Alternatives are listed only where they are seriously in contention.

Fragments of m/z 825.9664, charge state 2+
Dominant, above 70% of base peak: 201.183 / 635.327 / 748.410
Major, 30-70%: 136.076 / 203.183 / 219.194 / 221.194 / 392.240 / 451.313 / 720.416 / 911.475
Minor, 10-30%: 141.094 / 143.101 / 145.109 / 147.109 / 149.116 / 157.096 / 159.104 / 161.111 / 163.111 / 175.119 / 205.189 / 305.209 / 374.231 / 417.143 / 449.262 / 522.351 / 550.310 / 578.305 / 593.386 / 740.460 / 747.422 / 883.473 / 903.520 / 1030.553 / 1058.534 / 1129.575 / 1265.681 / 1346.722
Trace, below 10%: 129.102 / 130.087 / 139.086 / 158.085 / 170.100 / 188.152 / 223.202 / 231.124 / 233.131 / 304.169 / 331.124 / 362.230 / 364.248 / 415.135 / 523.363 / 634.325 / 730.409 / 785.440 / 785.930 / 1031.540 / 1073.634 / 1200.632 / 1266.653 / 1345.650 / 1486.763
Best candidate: [+304.2054]-SGEGIYFAAK[+304.2054]
Posterior probability: 0.99
Could also be: none in contention
Modified residues: an iTRAQ 8-plex tag on the N-terminus and an iTRAQ 8-plex tag on K10
Elemental formula: C62[13C]14H119N17[15N]2O21
Precursor mass error: -3.4 ppm
Share of listed intensity explained: 47%
Bonds covered: 9 of 9
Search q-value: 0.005
Protein match: Geranylgeranyl diphosphate reductase, chloroplastic (PTTT1_LOCUS1495, A0A8J9T4A5)
Organism: Phaeodactylum tricornutum
Precursor neutral mass: 1649.918 Da
Peptide ends: one end was not made by the enzyme
Stretches of unproven order: none
Fragment annotation: 451.313 y1, 522.351 y2, 593.386 y3, 740.460 y4, 903.520 y5, 1073.634 y7, 392.240 b1, 449.262 b2, 578.305 b3, 635.327 b4, 748.410 b5, 911.475 b6, 1058.534 b7, 1129.575 b8, 1200.632 b9, 730.409 b5-H2O, 364.248 a1, 550.310 a3, 720.416 a5, 883.473 a6, 136.076 imm. Y, 305.209 cleaved tag

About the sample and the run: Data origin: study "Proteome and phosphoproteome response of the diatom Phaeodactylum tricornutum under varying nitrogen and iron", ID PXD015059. Source organism: Phaeodactylum tricornutum. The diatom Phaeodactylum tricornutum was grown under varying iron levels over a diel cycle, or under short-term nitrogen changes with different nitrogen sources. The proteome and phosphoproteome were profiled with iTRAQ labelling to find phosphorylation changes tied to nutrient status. Recorded for this sample: material: cells. The digestion used trypsin. Which instrument? LTQ Orbitrap Velos.